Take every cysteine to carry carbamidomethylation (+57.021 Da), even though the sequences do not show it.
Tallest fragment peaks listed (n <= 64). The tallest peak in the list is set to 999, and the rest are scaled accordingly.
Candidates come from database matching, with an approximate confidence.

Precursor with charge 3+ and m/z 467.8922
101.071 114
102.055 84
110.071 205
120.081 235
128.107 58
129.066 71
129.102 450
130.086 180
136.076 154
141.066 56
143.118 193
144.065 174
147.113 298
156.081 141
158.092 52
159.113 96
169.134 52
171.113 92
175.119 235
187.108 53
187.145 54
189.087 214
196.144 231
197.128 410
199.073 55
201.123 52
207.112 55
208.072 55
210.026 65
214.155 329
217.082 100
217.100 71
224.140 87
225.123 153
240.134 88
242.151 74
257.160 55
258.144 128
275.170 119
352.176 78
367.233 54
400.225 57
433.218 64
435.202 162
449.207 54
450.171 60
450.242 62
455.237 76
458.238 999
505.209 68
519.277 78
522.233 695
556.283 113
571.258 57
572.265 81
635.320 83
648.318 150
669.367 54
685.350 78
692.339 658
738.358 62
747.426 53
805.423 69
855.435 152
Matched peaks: 147.11 y1, 455.24 y4, 556.28 y5, 669.37 y6, 855.44 y8, 217.08 b2, 571.26 b12(2+), 129.10 y1-H2O, 130.09 y1-NH3, 199.07 b2-H2O, 189.09 a2, 102.06 Imm-E, 110.07 Imm-H
Best candidate: DTGSSVGEITGHNK, 95%
Monoisotopic mass: 1400.6532 Da
Intensity explained: 21%
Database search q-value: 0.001
Species: Mus musculus
Specificity: one end was not made by the enzyme
Residues the ladder does not order: D1-T2, G3-V6, G7-E8, G11-H12

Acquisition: Sample from Mus musculus. Protease: trypsin. Fragmentation method: HCD.